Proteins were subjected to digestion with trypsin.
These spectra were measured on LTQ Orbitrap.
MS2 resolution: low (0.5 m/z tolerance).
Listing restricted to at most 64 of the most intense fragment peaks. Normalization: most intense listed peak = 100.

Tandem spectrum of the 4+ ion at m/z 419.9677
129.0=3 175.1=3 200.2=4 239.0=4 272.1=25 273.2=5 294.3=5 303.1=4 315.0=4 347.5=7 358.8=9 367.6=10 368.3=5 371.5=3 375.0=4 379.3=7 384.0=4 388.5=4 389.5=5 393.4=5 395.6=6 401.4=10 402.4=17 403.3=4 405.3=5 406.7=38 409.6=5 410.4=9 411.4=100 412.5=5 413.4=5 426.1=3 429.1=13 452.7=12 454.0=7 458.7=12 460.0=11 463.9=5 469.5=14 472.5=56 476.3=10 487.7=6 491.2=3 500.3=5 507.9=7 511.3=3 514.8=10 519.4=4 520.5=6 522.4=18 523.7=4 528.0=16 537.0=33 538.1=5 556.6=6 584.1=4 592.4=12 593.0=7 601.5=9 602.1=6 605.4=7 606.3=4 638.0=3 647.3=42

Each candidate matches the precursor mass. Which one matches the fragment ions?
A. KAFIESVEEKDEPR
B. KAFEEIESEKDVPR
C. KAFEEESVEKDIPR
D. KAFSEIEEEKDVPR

(C)
Matching b and y ions: 11 for A, 13 for B, 21 for C and 7 for D.

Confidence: confident, 99%
Matched peaks: 175.1: y1, 272.1: y2, 500.3: y4, 429.1: y7 2+, 472.5: y8 2+, 537.0: y9 2+, 601.5: y10 2+, 401.4: y10 3+, 200.2: b2, 476.3: b4, 605.4: b5, 367.6: b6 2+, 411.4: b7 2+, 647.3: b11 2+, 469.5: b12 3+, 528.0: y9-H2O 2+, 592.4: y10-H2O 2+, 402.4: b7-H2O 2+